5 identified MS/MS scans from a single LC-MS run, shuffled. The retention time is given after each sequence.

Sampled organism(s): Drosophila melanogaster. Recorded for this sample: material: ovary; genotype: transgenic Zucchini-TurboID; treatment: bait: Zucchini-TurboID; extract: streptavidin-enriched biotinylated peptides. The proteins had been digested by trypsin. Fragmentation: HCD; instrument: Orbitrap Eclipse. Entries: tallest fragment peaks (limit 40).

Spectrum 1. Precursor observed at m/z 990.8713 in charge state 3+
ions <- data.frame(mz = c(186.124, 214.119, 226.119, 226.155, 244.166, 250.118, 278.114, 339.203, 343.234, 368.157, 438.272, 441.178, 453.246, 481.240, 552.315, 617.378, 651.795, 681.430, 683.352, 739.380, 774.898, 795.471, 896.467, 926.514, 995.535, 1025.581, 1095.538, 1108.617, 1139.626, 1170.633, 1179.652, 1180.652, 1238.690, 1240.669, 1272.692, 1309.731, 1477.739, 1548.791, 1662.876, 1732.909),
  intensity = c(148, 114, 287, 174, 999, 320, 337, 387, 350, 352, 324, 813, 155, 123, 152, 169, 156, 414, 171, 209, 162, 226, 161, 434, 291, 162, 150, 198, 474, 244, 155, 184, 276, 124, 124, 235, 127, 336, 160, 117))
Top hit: NYYIPLHGLVSYGALAVNVMNPQIVPK (prob. 99%)
Peak assignments: 244.17 = y2, 441.18 = b3, 1139.63 = y10, 926.51 = y8, 681.43 = y6, 339.20 = internal-PQI, 343.23 = y3, 278.11 = b2, 1548.79 = b14, 438.27 = internal-PQIV, 250.12 = a2, 226.12 = internal-PQ, 1238.69 = y11, 1170.63 = b10, 1309.73 = y12, 795.47 = y7, 739.38 = b13++, 226.16 = y2-H2O, 617.38 = internal-PLHGLV, 1025.58 = y9, 774.90 = b14++, 453.25 = internal-NPQI, 186.12 = internal-VN-CO, 1477.74 = b13, 1732.91 = b16, 214.12 = internal-VN
Recorded at 70.7 min

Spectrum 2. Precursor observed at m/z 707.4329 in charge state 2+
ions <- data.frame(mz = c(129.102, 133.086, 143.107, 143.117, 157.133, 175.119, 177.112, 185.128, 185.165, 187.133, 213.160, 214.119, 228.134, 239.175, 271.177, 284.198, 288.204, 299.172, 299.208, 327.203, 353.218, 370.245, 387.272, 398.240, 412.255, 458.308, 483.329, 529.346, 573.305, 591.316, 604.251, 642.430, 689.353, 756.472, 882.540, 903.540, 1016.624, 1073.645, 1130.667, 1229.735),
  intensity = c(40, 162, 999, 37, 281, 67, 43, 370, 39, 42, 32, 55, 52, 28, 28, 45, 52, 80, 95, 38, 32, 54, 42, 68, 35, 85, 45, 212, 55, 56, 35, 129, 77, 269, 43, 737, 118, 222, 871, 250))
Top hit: ALVGGIFNLAAVLR (prob. 99%)
Peak assignments: 1130.67 = y11, 903.54 = y8, 185.13 = b2, 157.13 = a2, 756.47 = y7, 1229.74 = y12, 1073.65 = y10, 529.35 = y5, 642.43 = y6, 1016.62 = y9, 458.31 = y4, 299.17 = internal-NLA, 398.24 = b5, 175.12 = y1, 214.12 = internal-VGG, 370.25 = y3-NH3, 288.20 = y2, 228.13 = internal-NL, 284.20 = b3, 387.27 = y3, 185.17 = internal-LV-CO, 327.20 = internal-LVGG, 213.16 = internal-LV, 271.18 = y2-NH3
Recorded at 82.5 min

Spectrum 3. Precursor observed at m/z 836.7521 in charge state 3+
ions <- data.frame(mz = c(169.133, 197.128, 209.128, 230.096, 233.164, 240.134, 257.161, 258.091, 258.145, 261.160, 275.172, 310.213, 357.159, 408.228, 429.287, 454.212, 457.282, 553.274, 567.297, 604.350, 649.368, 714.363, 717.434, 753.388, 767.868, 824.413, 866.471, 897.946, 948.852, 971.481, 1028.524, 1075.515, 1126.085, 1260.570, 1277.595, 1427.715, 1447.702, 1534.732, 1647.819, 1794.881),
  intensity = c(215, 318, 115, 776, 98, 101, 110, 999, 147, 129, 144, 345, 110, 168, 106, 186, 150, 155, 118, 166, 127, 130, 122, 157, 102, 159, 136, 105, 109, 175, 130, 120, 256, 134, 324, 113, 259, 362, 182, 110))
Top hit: PC[Carbamidomethyl]PVLFFLSGLTC[Carbamidomethyl]THENFIQK (prob. 99%)
Peak assignments: 258.09 = b2, 230.10 = a2, 1534.73 = y13, 310.21 = internal-PVL, 1277.60 = y10, 197.13 = internal-PV, 1447.70 = y12, 1126.09 = y19++, 169.13 = internal-PV-CO, 454.21 = b4, 1647.82 = y14, 971.48 = y16++, 408.23 = internal-LFF, 604.35 = internal-PVLFF, 824.41 = y14++, 457.28 = internal-PVLF, 258.15 = y2-NH3, 275.17 = y2, 1260.57 = y10-NH3, 714.36 = b6, 261.16 = internal-LF, 649.37 = y5, 717.43 = internal-PVLFFL, 567.30 = b5, 1794.88 = y15, 257.16 = y2-H2O, 357.16 = internal-C[Carbamidomethyl]PV, 897.95 = y15++, 767.87 = y13++, 233.16 = internal-LF-CO
Recorded at 82.9 min

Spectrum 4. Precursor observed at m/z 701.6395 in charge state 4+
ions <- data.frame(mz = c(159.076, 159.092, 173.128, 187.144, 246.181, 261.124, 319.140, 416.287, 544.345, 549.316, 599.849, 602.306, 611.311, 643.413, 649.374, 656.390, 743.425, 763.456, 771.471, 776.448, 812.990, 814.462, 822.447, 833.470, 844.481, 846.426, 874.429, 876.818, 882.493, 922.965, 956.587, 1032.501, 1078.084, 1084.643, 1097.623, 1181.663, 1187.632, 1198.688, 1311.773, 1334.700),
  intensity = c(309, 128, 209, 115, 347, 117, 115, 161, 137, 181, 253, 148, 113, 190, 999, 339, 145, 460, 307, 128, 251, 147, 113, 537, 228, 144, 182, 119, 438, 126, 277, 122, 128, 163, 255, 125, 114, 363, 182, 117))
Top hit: SAFGNVNRWFVTILNQK[Carbamidomethyl]QVQAVVK (prob. 90%)
Peak assignments: 833.47 = y21+++, 763.46 = y13++, 882.49 = y22+++, 1198.69 = y10, 246.18 = y2, 656.39 = y11++, 159.08 = b2, 771.47 = y7, 956.59 = y8, 599.85 = y10++, 812.99 = y14++, 173.13 = y3++, 643.41 = y6, 1311.77 = y11, 1084.64 = y9, 416.29 = y4, 814.46 = y20+++, 743.43 = y18+++, 846.43 = b8, 544.35 = y5, 159.09 = immonium W, 776.45 = y19+++, 1181.66 = y10-NH3, 1032.50 = b9, 319.14 = internal-FGN
Recorded at 63.4 min

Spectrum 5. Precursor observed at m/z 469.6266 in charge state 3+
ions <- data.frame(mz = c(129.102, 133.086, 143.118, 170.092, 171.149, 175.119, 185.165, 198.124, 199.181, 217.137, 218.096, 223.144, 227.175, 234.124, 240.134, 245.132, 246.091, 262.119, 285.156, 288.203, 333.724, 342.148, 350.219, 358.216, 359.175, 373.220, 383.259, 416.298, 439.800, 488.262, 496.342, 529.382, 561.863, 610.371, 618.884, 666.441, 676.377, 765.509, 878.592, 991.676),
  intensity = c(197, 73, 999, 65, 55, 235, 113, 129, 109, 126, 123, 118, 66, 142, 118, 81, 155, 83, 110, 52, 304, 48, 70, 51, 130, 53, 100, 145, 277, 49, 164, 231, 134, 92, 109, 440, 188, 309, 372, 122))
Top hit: [Carbamidomethyl]-LNMILVHILKR (prob. 85%)
Peak assignments: 143.12 = a1, 666.44 = y5, 878.59 = y7, 765.51 = y6, 333.72 = y5++, 439.80 = y7++, 175.12 = y1, 529.38 = y4, 496.34 = y8++, 246.09 = internal-NM, 416.30 = y3, 561.86 = y9++, 359.18 = internal-NMI, 217.14 = internal-MI-CO, 218.10 = internal-NM-CO, 991.68 = y8, 285.16 = b2, 199.18 = internal-IL-CO, 618.88 = y10++, 383.26 = y6++, 610.37 = y10-NH3++, 245.13 = internal-MI, 350.22 = internal-LVH, 227.18 = internal-IL, 358.22 = internal-MIL
Recorded at 47.5 min